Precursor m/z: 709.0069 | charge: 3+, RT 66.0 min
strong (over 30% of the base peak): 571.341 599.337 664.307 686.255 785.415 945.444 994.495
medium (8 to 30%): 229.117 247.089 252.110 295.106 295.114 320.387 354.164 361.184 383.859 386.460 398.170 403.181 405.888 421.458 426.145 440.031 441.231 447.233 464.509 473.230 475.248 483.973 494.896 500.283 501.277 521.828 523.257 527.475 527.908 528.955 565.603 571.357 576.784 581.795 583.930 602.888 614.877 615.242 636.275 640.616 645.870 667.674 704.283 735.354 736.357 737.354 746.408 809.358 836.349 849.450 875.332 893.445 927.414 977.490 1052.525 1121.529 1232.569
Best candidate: KEELVFM(ox)TWC(cam)PDNAQIK
How sure: 90%
Runners-up: none
Mods: oxidation on M7 and carbamidomethylation on C10
Precursor error: -1.5 ppm
Explained intensity: 35%
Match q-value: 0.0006
From protein: Destrin-like (cfl1l, A0A8C9YPG2)
Location: 88-104
Residues the ladder does not order: K1-V5, P11-K17
Assignments: y7 at 785.42, y8 +C(cam) at 945.44, y8++ at 473.23, y10 +TW at 1232.57, b5 at 599.34, b6 +F at 746.41, b7 +M(ox) at 893.45, b7++ at 447.23, b8 +T at 994.50, a5 at 571.34, internal PDNA at 398.17

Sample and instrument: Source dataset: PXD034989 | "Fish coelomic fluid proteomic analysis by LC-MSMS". Peptides were produced with trypsin as the protease. Note that the instrument was timsTOF Pro.